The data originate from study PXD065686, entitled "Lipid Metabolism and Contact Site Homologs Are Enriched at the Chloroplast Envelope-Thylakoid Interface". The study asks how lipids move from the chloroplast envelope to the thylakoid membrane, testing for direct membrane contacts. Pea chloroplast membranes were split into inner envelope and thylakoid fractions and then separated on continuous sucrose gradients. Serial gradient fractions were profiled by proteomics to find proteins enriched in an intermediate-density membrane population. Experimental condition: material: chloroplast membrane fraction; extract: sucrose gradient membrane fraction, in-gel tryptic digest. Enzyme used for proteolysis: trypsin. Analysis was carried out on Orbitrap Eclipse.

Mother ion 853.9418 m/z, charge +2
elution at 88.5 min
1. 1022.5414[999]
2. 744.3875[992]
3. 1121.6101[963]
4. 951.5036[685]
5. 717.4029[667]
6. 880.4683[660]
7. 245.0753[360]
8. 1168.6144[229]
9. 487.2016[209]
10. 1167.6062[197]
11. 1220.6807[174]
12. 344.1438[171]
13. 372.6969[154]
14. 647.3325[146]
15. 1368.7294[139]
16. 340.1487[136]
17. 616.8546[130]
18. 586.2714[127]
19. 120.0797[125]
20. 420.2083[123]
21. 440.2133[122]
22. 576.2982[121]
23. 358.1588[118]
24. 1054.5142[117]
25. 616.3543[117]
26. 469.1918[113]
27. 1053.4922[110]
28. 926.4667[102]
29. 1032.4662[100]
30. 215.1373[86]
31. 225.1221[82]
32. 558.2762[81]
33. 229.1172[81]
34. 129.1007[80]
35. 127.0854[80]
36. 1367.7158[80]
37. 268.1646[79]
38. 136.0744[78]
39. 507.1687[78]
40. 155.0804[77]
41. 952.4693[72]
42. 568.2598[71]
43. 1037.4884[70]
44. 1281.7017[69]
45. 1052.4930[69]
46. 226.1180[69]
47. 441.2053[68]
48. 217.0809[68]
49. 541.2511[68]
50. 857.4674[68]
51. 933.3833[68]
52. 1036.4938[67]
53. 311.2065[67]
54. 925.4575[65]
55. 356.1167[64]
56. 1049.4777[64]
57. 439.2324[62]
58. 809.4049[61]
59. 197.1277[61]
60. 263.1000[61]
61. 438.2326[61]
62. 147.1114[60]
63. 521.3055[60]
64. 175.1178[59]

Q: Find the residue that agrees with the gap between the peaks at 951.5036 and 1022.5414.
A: The gap is 71.0378, which matches alanine (A), residue mass 71.0371.

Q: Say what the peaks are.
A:
- 120.0797: imm F
- 136.0744: imm Y
- 175.1178: y1
- 215.1373: a2
- 217.0809: internal DE-CO
- 225.1221: b2-H2O
- 226.1180: internal PQ
- 229.1172: internal LD
- 245.0753: internal DE
- 340.1487: b3-H2O
- 344.1438: internal DEV
- 358.1588: b3
- 469.1918: b4-H2O
- 487.2016: b4
- 558.2762: a5
- 568.2598: b5-H2O
- 586.2714: b5
- 717.4029: y6
- 809.4049: b8-H2O
- 880.4683: y7
- 951.5036: y8
- 1022.5414: y9
- 1121.6101: y10
- 1220.6807: y11

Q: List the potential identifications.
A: ELDEVVAAYPQAFVR
Confidence in the match: high
Also possible: none found

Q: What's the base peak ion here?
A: mz=1022.5414; ion=y9; description=the last 9 residues (AAYPQAFVR), charge 1+

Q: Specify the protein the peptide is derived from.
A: Ribulose bisphosphate carboxylase small subunit, chloroplastic 3 (RBCS.3A, P07689, Pisum sativum), residues 143 to 157 (shared; other genes: 5).

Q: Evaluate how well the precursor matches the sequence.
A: The calculated m/z is 853.9410, so the error is +0.9 ppm.

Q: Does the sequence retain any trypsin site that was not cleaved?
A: It has none.